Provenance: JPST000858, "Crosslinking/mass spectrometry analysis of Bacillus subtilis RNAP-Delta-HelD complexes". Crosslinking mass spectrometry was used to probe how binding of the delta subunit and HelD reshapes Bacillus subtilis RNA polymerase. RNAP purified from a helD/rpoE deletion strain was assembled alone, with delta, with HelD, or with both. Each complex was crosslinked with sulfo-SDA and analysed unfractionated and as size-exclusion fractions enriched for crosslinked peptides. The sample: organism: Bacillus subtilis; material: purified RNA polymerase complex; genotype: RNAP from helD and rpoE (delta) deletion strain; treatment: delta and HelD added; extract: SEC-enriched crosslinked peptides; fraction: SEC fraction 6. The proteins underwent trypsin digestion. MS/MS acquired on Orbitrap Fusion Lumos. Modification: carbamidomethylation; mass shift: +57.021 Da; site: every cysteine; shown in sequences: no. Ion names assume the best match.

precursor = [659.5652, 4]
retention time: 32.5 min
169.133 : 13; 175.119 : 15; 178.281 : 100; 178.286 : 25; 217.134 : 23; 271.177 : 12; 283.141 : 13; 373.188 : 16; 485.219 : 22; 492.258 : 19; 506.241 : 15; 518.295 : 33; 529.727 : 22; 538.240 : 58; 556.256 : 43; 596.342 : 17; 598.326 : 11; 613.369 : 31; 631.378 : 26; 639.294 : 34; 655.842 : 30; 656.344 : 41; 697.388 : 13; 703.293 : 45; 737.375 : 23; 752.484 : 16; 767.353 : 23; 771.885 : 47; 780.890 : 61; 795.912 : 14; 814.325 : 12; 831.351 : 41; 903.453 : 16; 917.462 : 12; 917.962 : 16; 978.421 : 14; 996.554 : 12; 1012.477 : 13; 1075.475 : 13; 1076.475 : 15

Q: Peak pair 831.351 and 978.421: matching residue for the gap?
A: Spacing 147.070 -> phenylalanine (F), residue mass 147.068.

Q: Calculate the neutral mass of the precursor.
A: Applying (m/z − 1.00728) × 4 yields 2634.232 Da.

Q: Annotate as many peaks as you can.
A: 780.89 -> b13++ | 538.24 -> y8++ | 771.89 -> b13-H2O++ | 703.29 -> y5 | 556.26 -> y4 | 656.34 -> b11++ isotope | 831.35 -> y6 | 639.29 -> y5-CH4SO | 655.84 -> b11++ | 737.38 -> b12++ | 767.35 -> y6-CH4SO | 529.73 -> y8-NH3++ | 485.22 -> y3 | 492.26 -> y4-CH4SO | 752.48 -> b6 | 373.19 -> internal PFQ | 175.12 -> y1 | 506.24 -> y8-CH4SO++ | 1076.48 -> y8 isotope | 978.42 -> y7 | 1075.48 -> y8 | 996.55 -> b8 | 814.33 -> y6-NH3 | 598.33 -> b10++

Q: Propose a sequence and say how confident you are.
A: IKHLFIDEAQDYSPFQM(ox)AYM(ox)R
Posterior probability: 0.99
Alternative assignments: -